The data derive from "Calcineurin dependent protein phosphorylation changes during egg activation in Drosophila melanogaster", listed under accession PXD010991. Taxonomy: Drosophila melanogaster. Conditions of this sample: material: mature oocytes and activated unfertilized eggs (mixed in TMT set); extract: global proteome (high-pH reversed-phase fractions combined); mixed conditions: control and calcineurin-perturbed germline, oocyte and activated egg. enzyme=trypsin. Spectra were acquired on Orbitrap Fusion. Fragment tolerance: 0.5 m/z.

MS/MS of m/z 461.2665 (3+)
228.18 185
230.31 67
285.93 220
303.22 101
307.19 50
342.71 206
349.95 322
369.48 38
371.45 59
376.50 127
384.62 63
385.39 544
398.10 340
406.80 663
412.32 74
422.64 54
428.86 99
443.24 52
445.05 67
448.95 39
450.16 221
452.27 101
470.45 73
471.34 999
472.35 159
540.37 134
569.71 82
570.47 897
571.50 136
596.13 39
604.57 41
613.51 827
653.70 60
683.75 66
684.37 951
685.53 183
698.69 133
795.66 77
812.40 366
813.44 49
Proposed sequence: K[TMT6plex]LVQAYM[Oxidation]QR
Assignment confidence: 0.85
Other candidates: [TMT6plex]-KLVQAYM[Oxidation]QR, probability 0.10
The fragments leave the site open.
Chemical formula: C58[13C]4H105N16[15N]O16S; Monoisotopic mass: 1380.7750 Da; Intensity explained: 80%; Bond coverage: 7 of 8; From protein: Vitellogenin-1 (Yp1, P02843); Taxon: Drosophila melanogaster
Ions assigned under the best match:
- 285.93: b3++
- 303.22: y2
- 307.19: y4++
- 342.71: y5++
- 349.95: b4++
- 376.50: b5-H2O++
- 385.39: b5++
- 406.80: y6++
- 450.16: y3
- 471.34: b2
- 472.35: b2 isotope
- 540.37: b7++
- 570.47: b3
- 571.50: b3 isotope
- 604.57: b8++
- 613.51: y4
- 684.37: y5
- 685.53: y5 isotope
- 812.40: y6
- 813.44: y6 isotope